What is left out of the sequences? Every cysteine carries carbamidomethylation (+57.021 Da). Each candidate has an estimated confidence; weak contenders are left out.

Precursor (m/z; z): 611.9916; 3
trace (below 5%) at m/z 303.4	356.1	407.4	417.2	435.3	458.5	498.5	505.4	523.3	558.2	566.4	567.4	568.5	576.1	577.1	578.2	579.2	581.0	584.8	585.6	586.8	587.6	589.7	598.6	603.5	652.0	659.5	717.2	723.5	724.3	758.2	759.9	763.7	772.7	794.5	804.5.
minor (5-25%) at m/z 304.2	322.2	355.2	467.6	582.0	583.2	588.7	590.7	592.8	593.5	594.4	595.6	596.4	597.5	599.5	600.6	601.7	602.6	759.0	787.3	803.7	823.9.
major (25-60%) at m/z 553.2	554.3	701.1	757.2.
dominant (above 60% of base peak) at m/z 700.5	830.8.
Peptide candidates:
- SSFLPEEEKKELLER	firm, 99%
Elemental formula: C81H132N20O28
Backbone bonds with an ion: 4 of 14
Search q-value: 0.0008
From protein: Adenosine deaminase (Ada, P03958)
Taxon: Mus musculus
Measured neutral mass: 1832.953 Da
Stretches of unproven order: S1-F3, P5-K10, E11-L13, E14-R15
Marked peaks: {"y2": 304.2, "b3": 322.2, "b4": 435.3, "y11+++ or b12-H2O+++": 467.6, "y13+++ or b14+++": 554.3, "y5": 659.5, "y11++": 700.5, "y12++": 757.2, "y13++ or b14++": 830.8}

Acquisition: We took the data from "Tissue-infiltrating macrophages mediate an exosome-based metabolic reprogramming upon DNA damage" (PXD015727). Sample from Mus musculus. Conditions of this sample: run type: fraction series; material: bone marrow-derived macrophage conditioned medium; medium: serum-free medium; time: 24 hours culture; extract: SDS-PAGE gel slices, in-gel trypsin digest. The digestion used trypsin. Instrument | LTQ Orbitrap. Low-resolution MS/MS; allow 0.5 m/z on fragment masses.